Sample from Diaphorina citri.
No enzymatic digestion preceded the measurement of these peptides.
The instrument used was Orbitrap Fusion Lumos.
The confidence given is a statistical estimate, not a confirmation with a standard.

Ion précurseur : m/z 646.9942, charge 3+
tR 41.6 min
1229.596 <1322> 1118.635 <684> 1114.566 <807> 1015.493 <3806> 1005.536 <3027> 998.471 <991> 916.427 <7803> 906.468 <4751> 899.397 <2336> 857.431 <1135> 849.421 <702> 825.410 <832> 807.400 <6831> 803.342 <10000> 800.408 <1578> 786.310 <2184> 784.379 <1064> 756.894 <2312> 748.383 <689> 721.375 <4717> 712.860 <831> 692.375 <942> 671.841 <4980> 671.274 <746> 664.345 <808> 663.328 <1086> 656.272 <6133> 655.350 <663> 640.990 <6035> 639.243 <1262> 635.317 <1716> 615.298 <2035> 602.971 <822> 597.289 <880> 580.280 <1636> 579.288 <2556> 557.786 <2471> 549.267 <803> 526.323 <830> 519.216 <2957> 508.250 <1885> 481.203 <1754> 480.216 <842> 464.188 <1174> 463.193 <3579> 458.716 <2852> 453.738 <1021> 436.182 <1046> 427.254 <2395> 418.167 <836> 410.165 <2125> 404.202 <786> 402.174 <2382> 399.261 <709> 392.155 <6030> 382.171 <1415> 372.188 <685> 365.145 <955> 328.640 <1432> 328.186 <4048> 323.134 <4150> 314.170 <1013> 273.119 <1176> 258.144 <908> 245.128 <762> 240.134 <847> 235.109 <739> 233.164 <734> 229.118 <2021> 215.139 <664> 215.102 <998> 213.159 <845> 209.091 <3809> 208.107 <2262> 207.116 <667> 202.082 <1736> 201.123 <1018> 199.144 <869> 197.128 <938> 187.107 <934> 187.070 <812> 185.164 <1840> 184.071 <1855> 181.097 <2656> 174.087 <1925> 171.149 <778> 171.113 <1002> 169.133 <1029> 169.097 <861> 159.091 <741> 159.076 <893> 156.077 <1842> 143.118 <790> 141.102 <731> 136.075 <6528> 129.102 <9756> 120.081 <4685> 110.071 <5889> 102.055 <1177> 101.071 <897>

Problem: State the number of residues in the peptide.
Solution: It has 17 residues.

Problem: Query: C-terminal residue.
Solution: N, asparagine.

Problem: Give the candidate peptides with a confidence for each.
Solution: QPNSAVLDVVIFHRDDN
Confidence in the match: 0.99
Lower-ranked matches: none

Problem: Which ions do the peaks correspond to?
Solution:
a1+ 101.071
Imm-H 110.071
Imm-F 120.081
int. AV-CO 143.118
int. SA 159.076
int. AV 171.113
int. VV-CO 171.149
int. NS-CO 174.087
int. NS-H2O 184.071
int. VL-CO 185.164
int. DV-CO 187.107
int. VV 199.144
int. LD-CO 201.123
int. NS 202.082
b2-H2O+ 208.107
b2-NH3+ 209.091
int. VL 213.159
int. DV 215.102
int. LD 229.118
int. SAV-H2O 240.134
int. SAV 258.144
int. NSA 273.119
int. DVV 314.170
b3-NH3+ 323.134
int. VLD 328.186
y5++ 328.640
int. NSAV 372.188
y6++ 402.174
b4-NH3+ 410.165
int. VLDV 427.254
y7++ 458.716
b5-H2O+ 480.216
b5-NH3+ 481.203
y8++ 508.250
y4+ 519.216
y9-NH3++ 549.267
y9++ 557.786
b6-H2O+ 579.288
y10++ 615.298
y5-NH3+ 639.243
p-H2O+++ 640.990
y5+ 656.272
y11-NH3++ 663.328
y11++ 671.841
b7-H2O+ 692.375
y12-NH3++ 712.860
y12++ 721.375
y13-NH3++ 748.383
y13++ 756.894
y6-NH3+ 786.310
y14++ 800.408
y6+ 803.342
b8-H2O+ 807.400
b8+ 825.410
y15++ 857.431
y7-NH3+ 899.397
b9-H2O+ 906.468
y7+ 916.427
y8-NH3+ 998.471
b10-H2O+ 1005.536
y8+ 1015.493
y9+ 1114.566
y10+ 1229.596